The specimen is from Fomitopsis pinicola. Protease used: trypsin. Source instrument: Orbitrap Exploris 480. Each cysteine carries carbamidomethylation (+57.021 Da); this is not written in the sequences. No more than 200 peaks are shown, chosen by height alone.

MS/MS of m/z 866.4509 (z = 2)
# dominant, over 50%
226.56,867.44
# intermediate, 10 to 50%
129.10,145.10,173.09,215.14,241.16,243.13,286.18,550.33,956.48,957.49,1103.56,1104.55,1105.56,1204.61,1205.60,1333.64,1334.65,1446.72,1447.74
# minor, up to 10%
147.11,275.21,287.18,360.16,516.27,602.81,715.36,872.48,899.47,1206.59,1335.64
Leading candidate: TAILETFGSFDQFKK
Posterior probability: 99%
Competing matches: nothing close
Calculated monoisotopic mass: 1730.8879 Da
Precursor mass error: -0.4 ppm
Intensity explained: 61%
Bond coverage: 10 of 14
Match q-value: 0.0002
Residues the ladder does not order: T1-A2, S9-D11, Q12-F13
Identified fragments: y1 = 147.11, y2 = 275.21, y4 = 550.33, y7 = 899.47, y8 = 956.48, y9 = 1103.56, y10 = 1204.61, y10^2+ = 602.81, y11 = 1333.64, y12 = 1446.72, b2 = 173.09, b3 = 286.18, y1-H2O = 129.10, y12-NH3^2+ = 715.36, a2 = 145.10, int. LE-CO = 215.14, int. LE = 243.13, b3 13C = 287.18, y8 13C = 957.49, y10 13C = 1205.60, y11 13C = 1334.65, y11 13C2 = 1335.64, y12 13C = 1447.74